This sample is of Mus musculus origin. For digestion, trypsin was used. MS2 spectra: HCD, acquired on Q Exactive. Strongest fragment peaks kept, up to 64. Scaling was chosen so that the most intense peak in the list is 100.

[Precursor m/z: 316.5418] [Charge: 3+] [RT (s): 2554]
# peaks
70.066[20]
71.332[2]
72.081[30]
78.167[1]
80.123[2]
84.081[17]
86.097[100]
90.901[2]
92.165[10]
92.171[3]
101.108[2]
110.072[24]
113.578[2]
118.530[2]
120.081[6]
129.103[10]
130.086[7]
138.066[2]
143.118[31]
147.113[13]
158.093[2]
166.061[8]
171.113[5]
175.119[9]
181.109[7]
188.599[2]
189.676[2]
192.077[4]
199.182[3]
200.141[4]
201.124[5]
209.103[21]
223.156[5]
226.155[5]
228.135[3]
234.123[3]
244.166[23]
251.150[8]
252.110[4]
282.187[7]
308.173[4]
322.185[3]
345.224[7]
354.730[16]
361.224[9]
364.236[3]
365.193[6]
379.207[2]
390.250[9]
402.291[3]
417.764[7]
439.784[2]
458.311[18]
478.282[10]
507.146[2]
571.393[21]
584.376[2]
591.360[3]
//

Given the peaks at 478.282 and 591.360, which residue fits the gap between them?
The step is 113.078; leucine or isoleucine (L/I) has residue mass 113.084 and matches it.

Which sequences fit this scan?
LLHNILPK
Posterior probability: 99%

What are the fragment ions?
ion	m/z
imm(P)	70.066
imm(K-NH3)	84.081
imm(L/I)	86.097
imm(K)	101.108
imm(H)	110.072
y1-H2O	129.103
y1-NH3	130.086
y1	147.113
a2	199.182
int. NI-CO	200.141
int. LH-CO	223.156
y2-H2O	226.155
int. NI	228.135
y2	244.166
int. LH	251.150
int. HN	252.110
y6^2	361.224
b3	364.236
int. LHN	365.193
y7^2	417.764
b4	478.282
y5	584.376
b5	591.360

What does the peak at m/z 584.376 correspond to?
The peak at m/z 584.376 is y5: the last 5 residues (NILPK), charge 1+.

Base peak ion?
The ion imm(L/I) accounts for m/z 86.097: the immonium ion of leucine or isoleucine.

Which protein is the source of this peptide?
Adenylate cyclase type 5 (Adcy5, P84309), residues 1040 to 1047; number of other genes with the same peptide: 2.

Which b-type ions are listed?
b3, b4 and b5.